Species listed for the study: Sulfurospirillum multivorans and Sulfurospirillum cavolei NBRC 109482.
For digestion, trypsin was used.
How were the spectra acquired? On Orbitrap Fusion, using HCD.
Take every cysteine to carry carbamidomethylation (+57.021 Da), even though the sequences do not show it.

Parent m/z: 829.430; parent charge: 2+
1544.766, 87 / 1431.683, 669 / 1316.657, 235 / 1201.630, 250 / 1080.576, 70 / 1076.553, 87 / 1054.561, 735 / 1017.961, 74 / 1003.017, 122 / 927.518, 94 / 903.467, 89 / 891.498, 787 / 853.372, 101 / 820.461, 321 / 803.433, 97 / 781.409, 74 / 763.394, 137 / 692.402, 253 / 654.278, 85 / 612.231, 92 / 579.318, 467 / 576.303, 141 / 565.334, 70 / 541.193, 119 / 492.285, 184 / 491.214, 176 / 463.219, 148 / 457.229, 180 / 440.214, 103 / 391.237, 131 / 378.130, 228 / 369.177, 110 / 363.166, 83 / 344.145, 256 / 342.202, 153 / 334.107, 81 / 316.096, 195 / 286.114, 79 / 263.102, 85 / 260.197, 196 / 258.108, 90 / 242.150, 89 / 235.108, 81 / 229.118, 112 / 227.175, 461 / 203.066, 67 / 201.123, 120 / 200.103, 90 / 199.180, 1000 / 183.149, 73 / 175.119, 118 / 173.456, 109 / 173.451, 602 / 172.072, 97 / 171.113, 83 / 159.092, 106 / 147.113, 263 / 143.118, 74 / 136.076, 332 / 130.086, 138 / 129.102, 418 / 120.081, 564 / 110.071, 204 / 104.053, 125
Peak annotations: a2 = 199.180, y8 = 891.498, y9 = 1054.561, y12 = 1431.683, imm(F) = 120.081, y5 = 579.318, b2 = 227.175, y1-H2O = 129.102, imm(Y) = 136.076, y7 = 820.461, y1 = 147.113, internal LDD = 344.145, y6 = 692.402, y10 = 1201.630, y11 = 1316.657, internal DDF = 378.130, y2 = 260.197, y4 = 492.285, b4 = 457.229, internal LDDF = 491.214, b3 = 342.202, y1-NH3 = 130.086, y3 = 391.237, imm(M) = 104.053, internal IS = 201.123, internal DDFY = 541.193, internal LD = 229.118, y7-NH3 = 803.433, internal AQ = 200.103, internal QI = 242.150, y13 = 1544.766, internal DF = 263.102, internal YAQ = 363.166, internal YA = 235.108
Hits:
1) ILDDFYAQISTMLK (prob. 99%)
Modifications: none | Calculated mass: 1656.8433 Da | Matched intensity: 73% | Cleavages seen: 13 of 13 | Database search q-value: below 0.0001 | Protein: Methyl-accepting chemotaxis protein (SMUL_0044, A0AA86AII6) | Residues: 219-232 | Species: Sulfurospirillum multivorans | Order not fixed by the main ion series: none